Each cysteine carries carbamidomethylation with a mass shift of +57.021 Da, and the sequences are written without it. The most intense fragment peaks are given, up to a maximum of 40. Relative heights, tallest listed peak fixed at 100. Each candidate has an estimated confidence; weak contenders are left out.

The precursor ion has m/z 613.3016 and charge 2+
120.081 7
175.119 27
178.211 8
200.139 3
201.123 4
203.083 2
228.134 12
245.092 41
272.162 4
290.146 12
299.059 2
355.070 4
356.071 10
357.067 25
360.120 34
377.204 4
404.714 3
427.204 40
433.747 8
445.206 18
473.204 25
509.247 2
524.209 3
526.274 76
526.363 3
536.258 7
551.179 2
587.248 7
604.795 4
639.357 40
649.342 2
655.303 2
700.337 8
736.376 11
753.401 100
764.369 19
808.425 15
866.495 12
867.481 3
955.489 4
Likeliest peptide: FN[Ammonia-loss]DINIVHDR
Confidence: 75%
Lower-ranked matches: something else, probability 25%
Matched peaks:
mz,ion
753.401,y6
526.274,y4
245.092,b2
639.357,y5
427.204,y3
360.120,b3
175.119,y1
473.204,b4
445.206,a4
290.146,y2
228.134,int. IN
866.495,y7
736.376,y6-NH3
433.747,y7^2
700.337,b6
587.248,b5
120.081,F immonium
604.795,precursor-NH3^2
377.204,y6^2
200.139,int. IN-CO
509.247,y4-NH3

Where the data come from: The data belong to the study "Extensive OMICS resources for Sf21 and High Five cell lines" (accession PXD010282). Species listed for the study: Spodoptera frugiperda and Trichoplusia ni. Conditions of this sample: strain: High Five; material: cells; extract: tryptic peptides, high pH reversed-phase prefractionated; method: MaxQuant Andromeda peak list, HCD FTMS. Digestion was done with trypsin. Note that fragments of known charge are reported as if singly charged.